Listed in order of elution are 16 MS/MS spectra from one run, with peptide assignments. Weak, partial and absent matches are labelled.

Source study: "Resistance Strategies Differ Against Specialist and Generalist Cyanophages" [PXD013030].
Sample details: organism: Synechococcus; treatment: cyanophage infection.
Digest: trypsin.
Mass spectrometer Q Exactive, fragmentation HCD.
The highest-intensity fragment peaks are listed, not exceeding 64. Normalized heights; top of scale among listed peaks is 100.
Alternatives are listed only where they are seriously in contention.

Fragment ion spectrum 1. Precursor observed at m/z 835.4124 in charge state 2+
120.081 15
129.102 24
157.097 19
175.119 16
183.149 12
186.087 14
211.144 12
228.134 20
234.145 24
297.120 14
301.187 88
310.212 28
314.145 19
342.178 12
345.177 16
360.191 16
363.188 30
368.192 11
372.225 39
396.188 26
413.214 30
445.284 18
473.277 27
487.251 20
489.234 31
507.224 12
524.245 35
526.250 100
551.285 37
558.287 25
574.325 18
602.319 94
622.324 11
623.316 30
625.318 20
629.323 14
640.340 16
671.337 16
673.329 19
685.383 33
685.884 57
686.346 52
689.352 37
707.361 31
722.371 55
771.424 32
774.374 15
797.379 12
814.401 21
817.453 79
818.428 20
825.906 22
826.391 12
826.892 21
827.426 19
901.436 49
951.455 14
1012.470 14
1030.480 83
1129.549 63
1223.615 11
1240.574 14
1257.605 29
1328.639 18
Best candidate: none found

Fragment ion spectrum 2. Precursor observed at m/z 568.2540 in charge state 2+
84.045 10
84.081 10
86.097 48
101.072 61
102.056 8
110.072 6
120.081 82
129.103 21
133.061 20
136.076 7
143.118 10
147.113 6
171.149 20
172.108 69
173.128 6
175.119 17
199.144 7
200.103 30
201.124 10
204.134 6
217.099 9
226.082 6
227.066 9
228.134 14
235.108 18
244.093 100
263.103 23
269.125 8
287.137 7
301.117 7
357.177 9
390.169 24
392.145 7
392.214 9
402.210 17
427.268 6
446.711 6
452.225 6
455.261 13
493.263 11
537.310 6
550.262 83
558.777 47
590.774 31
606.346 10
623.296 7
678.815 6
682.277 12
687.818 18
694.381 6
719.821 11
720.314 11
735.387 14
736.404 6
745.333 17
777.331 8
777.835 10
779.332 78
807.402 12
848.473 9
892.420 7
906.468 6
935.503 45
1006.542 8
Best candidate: DQLPN[+0.9840]DNYR, probability 0.95
Modified residues: deamidation on N5
Bonds covered: 5 of 8
Order not shown by the fragments: D1-Q2, N5-D6, N7-Y8
Labelled peaks:
84.05: imm(Q-NH3)
86.10: imm(L/I)
101.07: imm(Q)
136.08: imm(Y)
175.12: y1
226.08: b2-H2O
227.07: b2-NH3
244.09: b2
357.18: b3
390.17: y6(2+)
446.71: y7(2+)
452.23: y3
682.28: y5
779.33: y6
892.42: y7

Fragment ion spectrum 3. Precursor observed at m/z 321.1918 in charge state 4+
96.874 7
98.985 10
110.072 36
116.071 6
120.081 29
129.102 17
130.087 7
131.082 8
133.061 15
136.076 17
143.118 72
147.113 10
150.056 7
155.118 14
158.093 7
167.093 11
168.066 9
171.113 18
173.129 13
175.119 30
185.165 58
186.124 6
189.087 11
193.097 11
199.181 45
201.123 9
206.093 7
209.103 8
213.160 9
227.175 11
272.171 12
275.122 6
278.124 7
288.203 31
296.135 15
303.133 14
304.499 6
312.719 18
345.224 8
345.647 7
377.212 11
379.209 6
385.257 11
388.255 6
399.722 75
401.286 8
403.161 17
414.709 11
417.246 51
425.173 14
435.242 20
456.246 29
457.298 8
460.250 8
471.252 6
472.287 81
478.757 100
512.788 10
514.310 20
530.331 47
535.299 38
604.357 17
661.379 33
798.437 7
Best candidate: no reliable match

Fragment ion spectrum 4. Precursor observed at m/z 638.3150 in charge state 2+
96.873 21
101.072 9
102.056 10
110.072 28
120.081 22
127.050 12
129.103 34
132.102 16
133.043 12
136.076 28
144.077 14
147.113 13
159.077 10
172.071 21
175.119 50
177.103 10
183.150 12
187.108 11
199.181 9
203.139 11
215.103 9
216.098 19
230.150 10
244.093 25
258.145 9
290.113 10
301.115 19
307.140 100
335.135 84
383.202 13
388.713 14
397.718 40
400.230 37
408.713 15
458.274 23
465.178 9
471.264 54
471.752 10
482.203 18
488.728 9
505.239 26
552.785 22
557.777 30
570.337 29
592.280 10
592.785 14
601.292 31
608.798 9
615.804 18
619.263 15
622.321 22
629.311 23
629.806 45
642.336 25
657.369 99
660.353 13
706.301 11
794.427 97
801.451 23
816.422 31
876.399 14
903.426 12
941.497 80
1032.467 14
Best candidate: [+57.0215]-NYFHSVAPQR, probability 0.90
Modified residues: carbamidomethylation on the N-terminus
Bonds covered: 8 of 9
Order not shown by the fragments: P8-Q9
Labelled peaks:
101.07: imm(Q)
110.07: imm(H)
120.08: imm(F)
136.08: imm(Y)
144.08: a1
172.07: b1
175.12: y1
187.11: int SV
258.15: int SVA
307.14: a2
335.14: b2
383.20: y3-NH3
388.71: y7-H2O(2+)
397.72: y7(2+)
400.23: y3
465.18: b3-NH3
471.26: y4
482.20: b3
552.79: y9(2+)
570.34: y5
619.26: b4
629.31: precursor-H2O(2+)
629.81: precursor-NH3(2+)
657.37: y6
706.30: b5
794.43: y7
876.40: b7
941.50: y8

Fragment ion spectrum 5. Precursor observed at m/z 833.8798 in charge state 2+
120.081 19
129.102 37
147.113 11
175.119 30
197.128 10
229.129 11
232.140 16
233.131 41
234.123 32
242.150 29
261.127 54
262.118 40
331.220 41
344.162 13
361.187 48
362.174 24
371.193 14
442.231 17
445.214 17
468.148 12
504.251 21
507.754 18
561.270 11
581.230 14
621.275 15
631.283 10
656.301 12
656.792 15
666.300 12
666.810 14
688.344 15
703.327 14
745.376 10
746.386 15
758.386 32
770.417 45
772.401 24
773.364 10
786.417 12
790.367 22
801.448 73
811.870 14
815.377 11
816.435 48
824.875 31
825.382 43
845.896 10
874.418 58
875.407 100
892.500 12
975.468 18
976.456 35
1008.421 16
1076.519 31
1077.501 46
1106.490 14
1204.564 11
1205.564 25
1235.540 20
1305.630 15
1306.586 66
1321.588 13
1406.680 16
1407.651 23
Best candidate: NFVAEC[+57.0215]EAGK[+57.0215]PEMK, probability 0.70 / something unlisted, probability 0.30
Labelled peaks:
120.08: imm(F)
129.10: y1-H2O
147.11: y1
234.12: a2
261.13: y2-NH3
262.12: b2
344.16: b3-NH3
361.19: b3
504.25: y4
561.27: b5
703.33: y12(2+)
746.39: y6
824.88: precursor-H2O(2+)
825.38: precursor-H2O(2+) isotope
1106.49: y9
1235.54: y10
1306.59: y11

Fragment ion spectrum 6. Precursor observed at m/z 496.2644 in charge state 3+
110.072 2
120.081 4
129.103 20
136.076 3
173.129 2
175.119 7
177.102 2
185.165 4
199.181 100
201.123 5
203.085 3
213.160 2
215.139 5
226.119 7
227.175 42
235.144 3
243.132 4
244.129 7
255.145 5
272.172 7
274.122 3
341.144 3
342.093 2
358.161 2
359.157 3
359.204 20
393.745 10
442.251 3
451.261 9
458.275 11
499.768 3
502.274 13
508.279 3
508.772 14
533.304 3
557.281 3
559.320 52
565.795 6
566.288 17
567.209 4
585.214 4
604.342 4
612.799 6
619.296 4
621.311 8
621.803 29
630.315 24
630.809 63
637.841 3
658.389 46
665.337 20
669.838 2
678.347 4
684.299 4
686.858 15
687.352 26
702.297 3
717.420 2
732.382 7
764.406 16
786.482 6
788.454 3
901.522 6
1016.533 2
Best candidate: LLEDDN[+0.9840]KVTVSPR, probability 0.99
Modified residues: deamidation on N6
Bonds covered: 12 of 12
Order not shown by the fragments: none
Labelled peaks:
173.13: int VT-CO
175.12: y1
199.18: a2
201.12: int VT
227.18: b2
244.13: int N[+0.9840]K
255.15: y2-NH3
272.17: y2
358.16: int LED
359.16: int DN[+0.9840]K
359.20: y3
393.75: y7(2+)
442.25: y8-H2O(2+)
451.26: y8(2+)
458.28: y4
499.77: y9-H2O(2+)
508.77: y9(2+)
557.28: y10-H2O(2+)
559.32: y5
566.29: y10(2+)
621.80: y11-H2O(2+)
630.81: y11(2+)
658.39: y6
678.35: y12-H2O(2+)
687.35: y12(2+)
786.48: y7
901.52: y8
1016.53: y9

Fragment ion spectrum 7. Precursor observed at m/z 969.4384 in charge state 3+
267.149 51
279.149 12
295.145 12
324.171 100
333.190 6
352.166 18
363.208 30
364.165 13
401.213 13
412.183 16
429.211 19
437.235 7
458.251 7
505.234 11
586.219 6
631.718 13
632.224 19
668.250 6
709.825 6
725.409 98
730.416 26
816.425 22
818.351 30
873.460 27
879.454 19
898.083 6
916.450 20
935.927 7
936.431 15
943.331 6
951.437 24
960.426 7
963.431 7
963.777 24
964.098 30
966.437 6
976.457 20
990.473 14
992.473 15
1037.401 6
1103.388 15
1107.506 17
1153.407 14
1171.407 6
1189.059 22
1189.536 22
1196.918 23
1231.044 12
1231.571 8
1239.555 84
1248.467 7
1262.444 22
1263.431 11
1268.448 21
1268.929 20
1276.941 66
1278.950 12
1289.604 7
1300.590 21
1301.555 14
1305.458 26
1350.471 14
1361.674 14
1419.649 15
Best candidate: GASNVTYDDIH[+57.0215]NTGKANDC[+57.0215]PTIGDSAR, probability 0.20 / GASNVTYDDIHNTGK[+57.0215]ANDC[+57.0215]PTIGDSAR, probability 0.15 / GASNVTYDDIHNTGKAND[+57.0215]C[+57.0215]PTIGDSAR, probability 0.05 / something unlisted, probability 0.60
Labelled peaks, assuming the first:
333.19: y3
401.21: a5
412.18: b5-NH3
429.21: b5
505.23: y5
816.43: y8
935.93: y17(2+)
936.43: y17(2+) isotope
963.43: precursor-H2O(3+)
976.46: y9
992.47: y18(2+)
1107.51: y20(2+)
1231.04: y22-NH3(2+)
1239.56: y22(2+)

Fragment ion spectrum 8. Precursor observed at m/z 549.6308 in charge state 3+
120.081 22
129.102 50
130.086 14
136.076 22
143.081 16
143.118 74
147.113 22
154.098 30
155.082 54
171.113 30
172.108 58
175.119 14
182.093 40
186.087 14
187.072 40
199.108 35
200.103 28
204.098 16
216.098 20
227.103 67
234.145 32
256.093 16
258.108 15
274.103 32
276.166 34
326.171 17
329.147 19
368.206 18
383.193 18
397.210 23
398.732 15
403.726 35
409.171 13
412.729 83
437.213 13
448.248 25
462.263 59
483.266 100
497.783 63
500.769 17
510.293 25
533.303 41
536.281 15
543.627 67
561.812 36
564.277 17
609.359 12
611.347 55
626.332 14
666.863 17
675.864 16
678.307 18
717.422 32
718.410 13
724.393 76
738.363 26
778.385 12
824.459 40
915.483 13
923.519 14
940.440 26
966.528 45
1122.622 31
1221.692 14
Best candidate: QAPEVGVGDK[+57.0215]VLYSK, probability 0.55 / QAPEVGVGD[+57.0215]KVLYSK, probability 0.15 / something unlisted, probability 0.30
Labelled peaks, assuming the first:
129.10: y1-H2O
130.09: y1-NH3
136.08: imm(Y)
147.11: y1
172.11: a2
182.09: b2-H2O
199.11: y3(2+)
200.10: b2
234.15: y2
326.17: int PEV
329.15: int GVGD
383.19: int PEVG
397.21: y3
409.17: b4-NH3
483.27: y13(3+)
510.29: y4
533.30: y9(2+)
543.63: precursor-H2O(3+)
561.81: y10(2+)
564.28: b6-H2O
609.36: y5
611.35: y11(2+)
666.86: y12-H2O(2+)
675.86: y12(2+)
724.39: y13(2+)
966.53: y8
1122.62: y10
1221.69: y11

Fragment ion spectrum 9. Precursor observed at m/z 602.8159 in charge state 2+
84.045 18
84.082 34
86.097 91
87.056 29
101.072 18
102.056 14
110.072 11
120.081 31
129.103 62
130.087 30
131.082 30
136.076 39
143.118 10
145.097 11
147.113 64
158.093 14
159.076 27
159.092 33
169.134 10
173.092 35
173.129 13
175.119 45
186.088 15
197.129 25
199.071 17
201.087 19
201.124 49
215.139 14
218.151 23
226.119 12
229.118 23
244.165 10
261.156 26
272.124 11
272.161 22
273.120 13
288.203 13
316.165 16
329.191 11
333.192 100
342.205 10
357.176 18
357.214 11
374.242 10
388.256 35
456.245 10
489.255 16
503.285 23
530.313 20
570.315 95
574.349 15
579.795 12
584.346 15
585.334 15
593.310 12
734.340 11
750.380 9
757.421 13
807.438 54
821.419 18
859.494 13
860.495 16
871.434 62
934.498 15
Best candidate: RLLM[+15.9949]PEDWK with an M+1 precursor, probability 0.50 / something unlisted, probability 0.50
Labelled peaks:
84.05: imm(E-H2O)
84.08: imm(K-NH3)
86.10: imm(L/I)
102.06: imm(E)
129.10: y1-H2O
130.09: y1-NH3
147.11: y1
159.09: imm(W)
316.17: y2-NH3
333.19: y2
530.31: b4
570.32: precursor-CH4SO(2+)
593.31: precursor-H2O(2+)
807.44: b7-CH4SO
871.43: b7

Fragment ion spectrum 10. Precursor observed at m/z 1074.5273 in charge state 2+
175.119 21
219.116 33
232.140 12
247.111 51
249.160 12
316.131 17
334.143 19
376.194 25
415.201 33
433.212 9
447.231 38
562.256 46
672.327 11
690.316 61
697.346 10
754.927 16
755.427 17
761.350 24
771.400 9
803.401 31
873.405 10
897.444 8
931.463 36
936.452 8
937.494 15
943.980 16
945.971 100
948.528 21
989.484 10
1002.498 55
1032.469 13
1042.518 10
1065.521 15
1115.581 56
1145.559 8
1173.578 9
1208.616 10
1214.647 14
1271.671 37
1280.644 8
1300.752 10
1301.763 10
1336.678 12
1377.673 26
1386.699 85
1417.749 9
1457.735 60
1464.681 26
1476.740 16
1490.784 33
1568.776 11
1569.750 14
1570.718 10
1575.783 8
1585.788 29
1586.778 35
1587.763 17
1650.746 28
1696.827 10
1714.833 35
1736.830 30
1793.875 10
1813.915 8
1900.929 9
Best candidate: M[+15.9949]VSVEQAN[+0.9840]GVLAQIQDAGSGR with an M+1 precursor, probability 0.90
Modified residues: oxidation on M1 and deamidation on N8
Bonds covered: 18 of 20
Order not shown by the fragments: M1-V2, G18-S19
Labelled peaks:
175.12: y1
219.12: a2
232.14: y2
247.11: b2
316.13: b3-H2O
334.14: b3
376.19: y4
415.20: b4-H2O
433.21: b4
447.23: y5
562.26: b5
690.32: b6
761.35: b7
803.40: y8
931.46: y9
1002.50: y10
1032.47: b10
1065.52: precursor-NH3(2+)
1115.58: y11
1145.56: b11
1214.65: y12
1271.67: y13
1280.64: b13-CH4SO
1386.70: y14
1457.74: b14
1568.78: b15-NH3
1585.79: b15
1586.78: b15 isotope
1696.83: y17-H2O
1714.83: y17
1813.92: y18
1900.93: y19

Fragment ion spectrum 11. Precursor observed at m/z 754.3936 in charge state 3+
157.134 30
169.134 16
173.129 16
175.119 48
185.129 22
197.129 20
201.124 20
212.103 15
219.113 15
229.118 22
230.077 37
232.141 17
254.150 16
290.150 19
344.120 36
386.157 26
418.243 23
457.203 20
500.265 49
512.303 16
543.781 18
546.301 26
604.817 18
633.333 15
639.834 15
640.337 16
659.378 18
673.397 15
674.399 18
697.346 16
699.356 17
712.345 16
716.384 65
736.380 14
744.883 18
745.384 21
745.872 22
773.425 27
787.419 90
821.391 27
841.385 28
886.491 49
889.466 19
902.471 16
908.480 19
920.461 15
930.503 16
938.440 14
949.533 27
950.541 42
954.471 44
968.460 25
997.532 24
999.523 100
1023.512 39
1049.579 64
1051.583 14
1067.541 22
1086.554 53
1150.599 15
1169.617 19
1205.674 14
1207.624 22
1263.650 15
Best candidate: FAALNQAFGPGVSPENLQSVGR with an M+2 precursor, probability 0.99
Modified residues: none
Bonds covered: 12 of 21
Order not shown by the fragments: F1-A2, L4-G9, P10-V12, S19-V20
Labelled peaks:
175.12: y1
212.10: int GPG
219.11: b2
232.14: y2
254.15: int PGV
290.15: b3
418.24: y4
500.27: y9(2+)
543.78: y10(2+)
546.30: y5
659.38: y6
773.43: y7
902.47: y8
920.46: b9
999.52: y9
1086.55: y10

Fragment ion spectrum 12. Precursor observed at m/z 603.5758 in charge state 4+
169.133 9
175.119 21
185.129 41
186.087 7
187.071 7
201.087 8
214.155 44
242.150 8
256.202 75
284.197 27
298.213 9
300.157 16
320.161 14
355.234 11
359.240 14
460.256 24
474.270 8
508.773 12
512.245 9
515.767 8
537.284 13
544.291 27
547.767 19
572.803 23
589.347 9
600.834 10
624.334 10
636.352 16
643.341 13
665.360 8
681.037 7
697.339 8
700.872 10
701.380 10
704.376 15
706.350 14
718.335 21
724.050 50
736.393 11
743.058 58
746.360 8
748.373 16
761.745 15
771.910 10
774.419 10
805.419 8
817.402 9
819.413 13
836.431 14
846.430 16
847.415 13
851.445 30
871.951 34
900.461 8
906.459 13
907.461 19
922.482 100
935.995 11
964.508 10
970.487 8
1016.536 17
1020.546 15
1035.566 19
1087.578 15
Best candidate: ALDAIK[+57.0215]AEAAEAIAGLKEDDAIR, probability 0.65 / something unlisted, probability 0.35
Labelled peaks:
175.12: y1
185.13: b2
187.07: int DA
201.09: int AE
242.15: int IAG
300.16: b3
355.23: int IAGL
359.24: y3
474.27: y4
508.77: y9(2+)
544.29: y10(2+)
600.83: y11(2+)
636.35: y12(2+)
643.34: y18(3+)
681.04: y19(3+)
700.87: y13(2+)
701.38: y13(2+) isotope
718.34: y6
736.39: y14(2+)
743.06: y21(3+)
771.91: y15(2+)
774.42: b16-H2O(2+)
836.43: y16(2+)
846.43: y7
871.95: y17(2+)
964.51: y18(2+)
1016.54: y9
1087.58: y10

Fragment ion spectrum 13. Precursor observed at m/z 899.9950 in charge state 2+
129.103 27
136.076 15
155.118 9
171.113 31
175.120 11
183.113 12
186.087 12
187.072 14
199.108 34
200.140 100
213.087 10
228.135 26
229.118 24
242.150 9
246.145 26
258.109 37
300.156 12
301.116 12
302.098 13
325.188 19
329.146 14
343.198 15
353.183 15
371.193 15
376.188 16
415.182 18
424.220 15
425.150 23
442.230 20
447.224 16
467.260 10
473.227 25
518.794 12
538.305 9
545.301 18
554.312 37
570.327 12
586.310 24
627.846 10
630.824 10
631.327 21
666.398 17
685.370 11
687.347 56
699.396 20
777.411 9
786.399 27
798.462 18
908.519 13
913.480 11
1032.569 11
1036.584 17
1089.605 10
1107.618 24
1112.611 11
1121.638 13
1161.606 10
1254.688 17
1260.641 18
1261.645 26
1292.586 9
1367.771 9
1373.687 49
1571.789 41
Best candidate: EGAIAKPQLQAFLDANL, probability 0.99
Modified residues: none
Bonds covered: 11 of 16
Order not shown by the fragments: E1-G2, P7-L9, D14-A15, N16-L17
Labelled peaks:
187.07: b2
228.14: y2-H2O
229.12: y2-NH3
242.15: int GAI
246.15: y2
258.11: b3
300.16: y3-NH3
301.12: int DAN
343.20: a4
353.18: b4-H2O
371.19: b4
376.19: int FLD
415.18: y4-NH3
424.22: b5-H2O
442.23: b5
447.22: int AFLD
467.26: int PQLQ
518.79: b10(2+)
554.31: b11(2+)
570.33: b6
627.85: b12(2+)
685.37: int PQLQAF
908.52: b9
1036.58: b10
1089.61: b11-H2O
1107.62: b11
1254.69: b12
1367.77: b13

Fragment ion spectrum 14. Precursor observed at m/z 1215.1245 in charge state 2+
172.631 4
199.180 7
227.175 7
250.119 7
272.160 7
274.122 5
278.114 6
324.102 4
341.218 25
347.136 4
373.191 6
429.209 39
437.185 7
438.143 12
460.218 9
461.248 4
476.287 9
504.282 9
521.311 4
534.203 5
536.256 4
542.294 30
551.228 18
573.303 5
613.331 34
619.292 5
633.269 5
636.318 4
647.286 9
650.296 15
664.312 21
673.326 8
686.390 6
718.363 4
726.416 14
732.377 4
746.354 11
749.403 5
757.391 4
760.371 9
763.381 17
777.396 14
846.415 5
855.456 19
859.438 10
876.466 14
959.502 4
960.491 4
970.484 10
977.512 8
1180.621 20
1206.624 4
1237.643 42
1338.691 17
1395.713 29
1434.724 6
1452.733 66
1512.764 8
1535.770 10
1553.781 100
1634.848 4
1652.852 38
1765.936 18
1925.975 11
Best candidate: LINYC[+57.0215]LVTGGTGPLDELAIN[-17.0265]GQK, probability 0.60 / LINYC[+57.0215]LVTGGTGPLDELAINGQ[-17.0265]K, probability 0.15 / something unlisted, probability 0.25
Labelled peaks, assuming the first:
199.18: a2
227.18: b2
250.12: int NY-CO
274.12: int C[+57.0215]L
278.11: int NY
324.10: int YC[+57.0215]
341.22: b3
373.19: int C[+57.0215]LV
429.21: y4
437.19: int YC[+57.0215]L
438.14: int NYC[+57.0215]
476.29: a4
504.28: b4
536.26: int YC[+57.0215]LV
542.29: y5
551.23: int INYC[+57.0215]
613.33: y6
636.32: a5
647.29: b5-NH3
664.31: b5
718.36: y15-NH3(2+)
726.42: y7
749.40: a6
760.37: b6-NH3
777.40: b6
855.46: y8
859.44: b7-NH3
876.47: b7
959.50: b8-H2O
960.49: b8-NH3
970.48: y9
977.51: b8
1180.62: y11
1237.64: y12
1338.69: y13
1395.71: y14
1434.72: y15-H2O
1452.73: y15
1535.77: y16-H2O
1553.78: y16
1634.85: y17-H2O
1652.85: y17
1765.94: y18
1925.98: y19

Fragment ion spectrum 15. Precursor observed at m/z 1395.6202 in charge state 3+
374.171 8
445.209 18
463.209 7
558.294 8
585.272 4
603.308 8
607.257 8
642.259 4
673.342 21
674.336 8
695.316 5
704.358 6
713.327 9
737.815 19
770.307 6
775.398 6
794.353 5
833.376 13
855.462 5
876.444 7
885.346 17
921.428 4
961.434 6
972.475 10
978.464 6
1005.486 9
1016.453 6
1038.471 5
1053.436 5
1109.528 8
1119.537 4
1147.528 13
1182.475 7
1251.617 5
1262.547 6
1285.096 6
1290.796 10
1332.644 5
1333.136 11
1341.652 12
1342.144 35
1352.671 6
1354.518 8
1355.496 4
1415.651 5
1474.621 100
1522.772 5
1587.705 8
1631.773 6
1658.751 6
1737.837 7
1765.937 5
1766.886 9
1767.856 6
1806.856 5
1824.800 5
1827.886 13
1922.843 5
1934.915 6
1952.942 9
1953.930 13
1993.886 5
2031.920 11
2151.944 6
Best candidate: VC[+57.0215]SM[+15.9949]IYDPAEGDPDSGIVAGTPFEAIPDDWQC[+57.0215]PIC[+57.0215]GAR with an M+2 precursor, probability 0.90
Modified residues: carbamidomethylation on C2, oxidation on M4, carbamidomethylation on C32 and carbamidomethylation on C35
Bonds covered: 18 of 37
Order not shown by the fragments: V1-I5, P8-A9, G11-D12, P13-V18, G20-T21, P22-E24, P27-D28, P33-I34, C35-R38
Labelled peaks:
374.17: int PFE
445.21: int PFEA
463.21: y4
558.29: int PFEAI
607.26: b5
673.34: y6
737.82: y12(2+)
770.31: b6
794.35: y13(2+)
833.38: y7
885.35: b7
961.43: y8
1016.45: y17(2+)
1053.44: b9
1147.53: y9
1182.48: b10
1262.55: y10
1354.52: b12
1474.62: y12
1587.71: y13
1658.75: y14
1922.84: b18
1993.89: b19
2031.92: y17
2151.94: b21

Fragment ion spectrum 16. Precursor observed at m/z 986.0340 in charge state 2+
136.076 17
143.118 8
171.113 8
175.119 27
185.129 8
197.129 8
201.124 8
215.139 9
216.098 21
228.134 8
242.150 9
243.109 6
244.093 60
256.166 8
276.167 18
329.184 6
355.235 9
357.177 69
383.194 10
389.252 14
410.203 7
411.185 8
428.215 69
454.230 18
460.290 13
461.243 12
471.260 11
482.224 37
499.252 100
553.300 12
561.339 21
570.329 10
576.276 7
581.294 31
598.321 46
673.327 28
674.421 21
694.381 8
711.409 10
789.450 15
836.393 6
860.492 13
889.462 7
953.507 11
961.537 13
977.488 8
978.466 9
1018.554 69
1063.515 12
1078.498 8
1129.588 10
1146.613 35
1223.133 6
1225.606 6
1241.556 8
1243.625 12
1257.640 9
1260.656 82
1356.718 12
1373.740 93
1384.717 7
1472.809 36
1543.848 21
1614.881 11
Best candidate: [+57.0215]-GELAAVLNQGTADITALTR, probability 0.40 / GE[+57.0215]LAAVLNQGTADITALTR, probability 0.25 / something unlisted, probability 0.35
Labelled peaks, assuming the first:
143.12: int AV-CO
171.11: int AV
175.12: y1
185.13: int LA
197.13: int IT-H2O
215.14: int IT
216.10: a2
228.13: int LN
242.15: int AAV
243.11: int NQ
244.09: b2
256.17: int LAA
276.17: y2
329.18: a3
355.24: int LAAV
357.18: b3
389.25: y3
410.20: b4-H2O
428.22: b4
460.29: y4
471.26: a5
499.25: b5
561.34: y5
570.33: a6
598.32: b6
674.42: y6
711.41: b7
789.45: y7
860.49: y8
953.51: b9
961.54: y9
1018.55: y10
1129.59: y11-NH3
1146.61: y11
1243.63: y12-NH3
1260.66: y12
1356.72: y13-NH3
1373.74: y13
1472.81: y14
1543.85: y15
1614.88: y16